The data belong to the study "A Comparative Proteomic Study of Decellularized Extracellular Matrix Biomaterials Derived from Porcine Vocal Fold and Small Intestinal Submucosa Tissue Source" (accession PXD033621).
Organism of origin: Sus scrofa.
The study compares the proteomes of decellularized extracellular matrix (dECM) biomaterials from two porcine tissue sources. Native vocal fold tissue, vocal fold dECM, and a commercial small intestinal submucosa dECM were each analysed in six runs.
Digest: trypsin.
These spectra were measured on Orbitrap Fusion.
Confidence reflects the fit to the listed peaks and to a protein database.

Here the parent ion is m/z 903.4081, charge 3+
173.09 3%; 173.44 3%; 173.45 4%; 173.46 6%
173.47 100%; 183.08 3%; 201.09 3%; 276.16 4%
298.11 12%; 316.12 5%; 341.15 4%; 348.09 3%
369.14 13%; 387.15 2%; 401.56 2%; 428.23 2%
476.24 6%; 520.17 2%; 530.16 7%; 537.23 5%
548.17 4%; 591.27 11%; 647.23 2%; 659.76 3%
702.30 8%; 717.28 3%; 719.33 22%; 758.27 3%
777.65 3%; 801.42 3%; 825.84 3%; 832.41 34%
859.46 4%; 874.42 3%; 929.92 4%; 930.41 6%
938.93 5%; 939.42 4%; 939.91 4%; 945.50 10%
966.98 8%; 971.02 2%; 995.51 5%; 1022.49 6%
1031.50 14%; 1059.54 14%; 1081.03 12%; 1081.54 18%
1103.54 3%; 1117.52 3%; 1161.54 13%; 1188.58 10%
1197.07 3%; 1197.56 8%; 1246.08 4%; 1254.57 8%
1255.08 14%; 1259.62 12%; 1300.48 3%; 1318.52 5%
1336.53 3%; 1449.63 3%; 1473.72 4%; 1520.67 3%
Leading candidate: EADAC[Carboxymethyl]VESEDKTLAENLIQDAEEK
Conf.: confident, 99%
Also possible: none
Mods: carboxymethylation on C5
Theoretical neutral mass: 2707.2018 Da
Error: +0.2 ppm
Backbone bonds with an ion: 18 of 23
Measured neutral mass: 2707.202 Da
Annotated peaks:
173.09 3% (a2); 173.44 3% (?); 173.45 4% (?); 173.46 6% (?)
173.47 100% (?); 183.08 3% (b2-H2O); 201.09 3% (b2); 276.16 4% (y2)
298.11 12% (b3-H2O); 316.12 5% (b3); 341.15 4% (?); 348.09 3% (int. DAC[Carboxymethyl])
369.14 13% (b4-H2O); 387.15 2% (b4); 401.56 2% (?); 428.23 2% (?)
476.24 6% (y4); 520.17 2% (a5); 530.16 7% (b5-H2O); 537.23 5% (?)
548.17 4% (b5); 591.27 11% (y5); 647.23 2% (b6); 659.76 3% (b12-H2O²⁺)
702.30 8% (y6-NH3); 717.28 3% (?); 719.33 22% (y6); 758.27 3% (b7-H2O)
777.65 3% (?); 801.42 3% (y14²⁺); 825.84 3% (?); 832.41 34% (y7)
859.46 4% (?); 874.42 3% (?); 929.92 4% (b17-H2O²⁺); 930.41 6% (b17-NH3²⁺)
938.93 5% (b17²⁺); 939.42 4% (?); 939.91 4% (?); 945.50 10% (y8)
966.98 8% (y17²⁺); 971.02 2% (?); 995.51 5% (?); 1022.49 6% (y18-H2O²⁺)
1031.50 14% (y18²⁺); 1059.54 14% (y9); 1081.03 12% (y19²⁺); 1081.54 18% (y19²⁺ 13C)
1103.54 3% (?); 1117.52 3% (?); 1161.54 13% (y20²⁺); 1188.58 10% (y10)
1197.07 3% (y21²⁺); 1197.56 8% (y21²⁺ 13C); 1246.08 4% (y22-NH3²⁺); 1254.57 8% (y22²⁺)
1255.08 14% (y22²⁺ 13C); 1259.62 12% (y11); 1300.48 3% (?); 1318.52 5% (b12-H2O)
1336.53 3% (b12); 1449.63 3% (b13); 1473.72 4% (y13); 1520.67 3% (b14)